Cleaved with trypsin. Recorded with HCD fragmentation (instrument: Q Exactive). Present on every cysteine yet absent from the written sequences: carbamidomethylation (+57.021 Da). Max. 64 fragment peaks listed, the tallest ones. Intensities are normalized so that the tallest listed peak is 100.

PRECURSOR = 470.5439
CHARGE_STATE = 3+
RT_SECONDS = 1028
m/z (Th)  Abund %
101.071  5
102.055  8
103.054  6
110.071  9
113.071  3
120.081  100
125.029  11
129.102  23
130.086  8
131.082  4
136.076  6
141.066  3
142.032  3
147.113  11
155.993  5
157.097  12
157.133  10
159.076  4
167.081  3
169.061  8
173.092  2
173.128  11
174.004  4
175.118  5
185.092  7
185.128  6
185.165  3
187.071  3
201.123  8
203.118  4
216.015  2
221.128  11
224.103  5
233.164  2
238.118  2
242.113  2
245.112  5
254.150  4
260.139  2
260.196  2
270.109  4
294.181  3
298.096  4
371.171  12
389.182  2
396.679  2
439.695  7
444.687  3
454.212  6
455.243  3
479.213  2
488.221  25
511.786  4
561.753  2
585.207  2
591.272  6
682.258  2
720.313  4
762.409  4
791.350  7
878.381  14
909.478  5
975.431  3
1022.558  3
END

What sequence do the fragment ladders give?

Precursor m/z 470.5439 at 3+ works out to 1408.610 Da neutral mass.

y series read C-terminus first; origin at water plus a proton (19.018):
y1 147.113: +128.095 = K
y2 294.181: +147.068 = F
y3 454.212: +160.031 = C(+57.02)
y4 591.272: +137.060 = H
y5 720.313: +129.041 = E
y6 791.350: +71.037 = A
y7 878.381: +87.031 = S
y8 975.431: +97.050 = P
Mass difference, last y ion to MH+: 434.19 = residues not identified by this step

These steps get as far as {434.19}PSAEHCFK, leaving the gaps open.

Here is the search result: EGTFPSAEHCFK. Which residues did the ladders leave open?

- EGTF: calculated 434.180, observed 434.19
Peptide mass: 1408.608 Da (calculated).

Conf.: very high, 99%
Assignments: 102.055 -> a1+; 110.071 -> imm. H; 120.081 -> imm. F; 129.102 -> y1-H2O+; 130.086 -> y1-NH3+; 147.113 -> y1+; 157.097 -> internal PS-CO; 159.076 -> a2+; 167.081 -> internal PS-H2O; 169.061 -> b2-H2O+; 185.092 -> internal PS; 187.071 -> b2+; 270.109 -> b3-H2O+; 294.181 -> y2+; 298.096 -> internal HC; 439.695 -> y7++; 454.212 -> y3+; 479.213 -> y8-H2O++; 488.221 -> y8++; 561.753 -> y9++; 591.272 -> y4+; 682.258 -> internal PSAEHC; 720.313 -> y5+; 791.350 -> y6+; 878.381 -> y7+; 975.431 -> y8+